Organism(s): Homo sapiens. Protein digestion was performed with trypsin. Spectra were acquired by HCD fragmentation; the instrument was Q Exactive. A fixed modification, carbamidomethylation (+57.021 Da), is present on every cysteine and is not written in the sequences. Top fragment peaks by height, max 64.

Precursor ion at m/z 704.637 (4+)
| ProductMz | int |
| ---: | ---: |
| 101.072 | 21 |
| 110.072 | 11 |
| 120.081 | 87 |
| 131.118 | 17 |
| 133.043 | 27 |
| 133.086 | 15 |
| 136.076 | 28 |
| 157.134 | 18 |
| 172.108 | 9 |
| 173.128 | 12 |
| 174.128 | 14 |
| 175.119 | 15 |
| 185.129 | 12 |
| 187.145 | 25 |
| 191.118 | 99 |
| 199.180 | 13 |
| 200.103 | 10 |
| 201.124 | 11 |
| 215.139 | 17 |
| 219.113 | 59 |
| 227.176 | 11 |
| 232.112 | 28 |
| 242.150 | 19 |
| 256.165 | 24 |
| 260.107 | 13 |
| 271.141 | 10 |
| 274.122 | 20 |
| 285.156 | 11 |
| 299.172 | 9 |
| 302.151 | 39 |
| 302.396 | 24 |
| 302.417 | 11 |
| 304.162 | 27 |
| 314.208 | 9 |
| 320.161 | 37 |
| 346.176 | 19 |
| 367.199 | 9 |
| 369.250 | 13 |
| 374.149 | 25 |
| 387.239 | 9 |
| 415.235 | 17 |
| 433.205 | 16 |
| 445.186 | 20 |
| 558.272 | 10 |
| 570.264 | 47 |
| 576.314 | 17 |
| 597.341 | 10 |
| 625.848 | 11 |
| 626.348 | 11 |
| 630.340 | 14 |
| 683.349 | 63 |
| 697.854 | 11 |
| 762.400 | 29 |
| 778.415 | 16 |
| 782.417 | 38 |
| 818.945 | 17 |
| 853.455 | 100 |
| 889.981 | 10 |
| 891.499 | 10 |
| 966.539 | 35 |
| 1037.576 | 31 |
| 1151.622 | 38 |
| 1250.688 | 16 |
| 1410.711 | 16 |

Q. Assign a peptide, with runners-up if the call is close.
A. AFTLYSLLQAALLCVNAIAVLHEER (0.99)

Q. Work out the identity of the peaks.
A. 853.455 [y7] | 191.118 [a2] | 120.081 [F immonium] | 219.113 [b2] | 570.264 [y4] | 302.151 [b3-H2O] | 782.417 [y6] | 1151.622 [y10] | 320.161 [b3] | 966.539 [y8] | 1037.576 [b9] | 762.400 [y13++] | 232.112 [internal CV-CO] | 136.076 [Y immonium] | 133.043 [C(cam) immonium] | 304.162 [y2] | 187.145 [internal TL-CO] | 374.149 [internal CVN] | 256.165 [internal AAL] | 101.072 [Q immonium] | 445.186 [internal CVNA] | 274.122 [internal LC] | 242.150 [internal LQ] | 157.134 [internal AL-CO] | 576.314 [y10++] | 415.235 [b4-H2O] | 818.945 [y14++] | 215.139 [internal TL] | 778.415 [b7-H2O] | 1250.688 [y11] | 1410.711 [y12] | 433.205 [y3] | 175.119 [y1] | 260.107 [internal CV] | 369.250 [internal AALL] | 199.180 [internal LL-CO] | 173.128 [internal SL-CO] | 185.129 [internal AL] | 626.348 [y11++ iso1] | 110.072 [H immonium] | 201.124 [internal SL] | 227.176 [internal LL] | 625.848 [y11++] | 285.156 [y7+++] | 271.141 [internal QAA] | 889.981 [y16++] | 891.499 [b8-H2O] | 200.103 [internal QA] | 172.108 [internal QA-CO] | 314.208 [internal SLL] | 299.172 [internal NAI]

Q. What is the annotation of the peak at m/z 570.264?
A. For m/z 570.264, the assignment is y4: the last 4 residues (HEER), charge 1+.

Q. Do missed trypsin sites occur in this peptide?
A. None present.

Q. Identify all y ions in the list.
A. y1, y2, y3, y4, y6, y7, y8, y10, y11, y12, y13, y14 and y16.